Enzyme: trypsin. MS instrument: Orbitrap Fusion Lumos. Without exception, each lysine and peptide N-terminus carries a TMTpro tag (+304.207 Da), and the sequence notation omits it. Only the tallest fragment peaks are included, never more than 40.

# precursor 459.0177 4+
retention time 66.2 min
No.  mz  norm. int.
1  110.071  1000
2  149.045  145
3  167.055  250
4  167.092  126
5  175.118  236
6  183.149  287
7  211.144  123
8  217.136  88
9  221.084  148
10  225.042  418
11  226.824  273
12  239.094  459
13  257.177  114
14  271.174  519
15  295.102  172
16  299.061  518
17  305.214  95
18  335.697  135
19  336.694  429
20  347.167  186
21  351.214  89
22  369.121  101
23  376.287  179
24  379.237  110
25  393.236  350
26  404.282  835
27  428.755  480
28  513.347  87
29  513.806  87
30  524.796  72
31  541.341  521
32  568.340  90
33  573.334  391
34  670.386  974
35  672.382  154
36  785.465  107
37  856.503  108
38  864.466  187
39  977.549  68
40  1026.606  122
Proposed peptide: VHMLALGHPILGDR (99%)
PTMs: only the fixed ones | Elemental formula: C76[13C]7H138N22[15N]2O20S | Matched intensity: 71% | Precursor neutral mass: 1832.042 Da | Stretches of unproven order: G12-D13
Labelled peaks: imm H = 110.071; y1 = 175.118; PI-CO internal = 183.149; PI internal = 211.144; b2 2+ = 271.174; whole tag = 305.214; y6 2+ = 335.697; b3 2+ = 336.694; y3 = 347.167; a1 = 376.287; b4 2+ = 393.236; b1 = 404.282; b5 2+ = 428.755; a2 = 513.347; b7 2+ = 513.806; y10 2+ = 524.796; b2 = 541.341; y5 = 573.334; y6 = 670.386; b3 = 672.382; b4 = 785.465; b5 = 856.503; y8 = 864.466; y9 = 977.549; b7 = 1026.606